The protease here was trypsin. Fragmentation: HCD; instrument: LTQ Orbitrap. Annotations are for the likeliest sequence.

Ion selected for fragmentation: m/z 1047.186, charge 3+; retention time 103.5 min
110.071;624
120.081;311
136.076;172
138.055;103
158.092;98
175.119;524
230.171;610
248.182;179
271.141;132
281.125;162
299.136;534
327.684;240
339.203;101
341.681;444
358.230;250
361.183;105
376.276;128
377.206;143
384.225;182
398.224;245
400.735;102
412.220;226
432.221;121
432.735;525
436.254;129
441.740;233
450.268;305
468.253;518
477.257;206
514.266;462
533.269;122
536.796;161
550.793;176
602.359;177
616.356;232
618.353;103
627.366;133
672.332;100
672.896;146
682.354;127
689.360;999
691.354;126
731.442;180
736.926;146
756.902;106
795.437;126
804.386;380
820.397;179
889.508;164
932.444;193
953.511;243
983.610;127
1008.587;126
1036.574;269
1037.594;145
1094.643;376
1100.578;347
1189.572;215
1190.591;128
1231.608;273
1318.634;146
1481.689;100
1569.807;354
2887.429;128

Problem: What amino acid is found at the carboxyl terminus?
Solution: Arginine [R].

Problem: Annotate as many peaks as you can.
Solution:
- 110.071: Imm-H
- 120.081: Imm-F
- 136.076: Imm-Y
- 158.092: y1-17
- 175.119: y1
- 230.171: cleaved tag
- 281.125: int. PSN-18
- 299.136: int. PSN
- 341.681: b4^2+
- 361.183: y3
- 377.206: b1
- 398.224: b5^2+
- 412.220: int. PSNI
- 432.221: y4
- 432.735: b6-18^2+
- 441.740: b6^2+
- 450.268: b2-64
- 468.253: b7-18^2+
- 477.257: b7^2+
- 514.266: b2
- 533.269: y5
- 550.793: b8^2+
- 618.353: b4-64
- 672.332: y7-17
- 682.354: b4
- 689.360: y7
- 731.442: b5-64
- 795.437: b5
- 804.386: y8
- 889.508: b7-64
- 932.444: y9
- 953.511: b7
- 1036.574: b8-64
- 1100.578: b8
- 1189.572: y12
- 1318.634: y13
- 1481.689: y14

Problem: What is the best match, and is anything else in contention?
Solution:
1) (tmt)-M(ox)HPALSAFPSNIFYEGSLQN(deam)GVTAADR (confidence 99%)

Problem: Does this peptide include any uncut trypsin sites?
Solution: No missed sites.

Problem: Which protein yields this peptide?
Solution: Regulator of nonsense transcripts 1 (UPF1, Q92900), residues 715 to 741.

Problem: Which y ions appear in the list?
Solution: y1, y3, y4, y5, y7, y8, y9, y12, y13 and y14.